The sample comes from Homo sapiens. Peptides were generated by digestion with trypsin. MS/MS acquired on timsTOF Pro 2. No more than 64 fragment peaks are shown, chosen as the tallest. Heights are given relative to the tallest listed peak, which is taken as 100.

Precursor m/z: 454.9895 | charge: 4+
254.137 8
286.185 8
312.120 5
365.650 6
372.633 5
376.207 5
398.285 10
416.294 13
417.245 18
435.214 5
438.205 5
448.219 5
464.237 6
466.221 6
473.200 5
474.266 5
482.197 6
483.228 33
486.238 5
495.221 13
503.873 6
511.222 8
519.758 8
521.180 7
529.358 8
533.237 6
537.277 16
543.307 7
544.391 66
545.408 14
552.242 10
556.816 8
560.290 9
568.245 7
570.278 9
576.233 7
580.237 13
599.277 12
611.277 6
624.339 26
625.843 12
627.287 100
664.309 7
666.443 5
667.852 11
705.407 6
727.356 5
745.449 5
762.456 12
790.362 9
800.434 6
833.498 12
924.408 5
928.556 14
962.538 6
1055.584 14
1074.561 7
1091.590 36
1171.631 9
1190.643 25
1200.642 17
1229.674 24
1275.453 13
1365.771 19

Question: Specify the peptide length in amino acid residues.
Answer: A total of 15 residues.

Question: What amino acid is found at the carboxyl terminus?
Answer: Residue: lysine (K).

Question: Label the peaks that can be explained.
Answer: 286.185 is y(2)-NH3+, 398.285 is y(3)-H2O+, 416.294 is y(3)+, 417.245 is y(6)++, 483.228 is b(4)+, 544.391 is y(4)+, 552.242 is b(5)-H2O+, 624.339 is y(10)++, 627.287 is b(6)+, 667.852 is y(11)++, 762.456 is y(5)+, 833.498 is y(6)+, 962.538 is y(7)+, 1074.561 is y(8)-NH3+, 1091.590 is y(8)+, 1190.643 is y(9)+, 1229.674 is y(10)-H2O+

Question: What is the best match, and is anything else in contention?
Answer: NRPDSGVEEAW(diox)KIRK 90%

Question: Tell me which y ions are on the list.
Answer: y3, y4, y5, y6, y7, y8, y9, y10 and y11.

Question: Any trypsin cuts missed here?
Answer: 2 in total, after K12 and R14.

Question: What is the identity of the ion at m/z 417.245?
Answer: m/z 417.245 = y(6)++; the last 6 residues (AWKIRK), charge 2+.

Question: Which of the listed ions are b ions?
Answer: b4 and b6.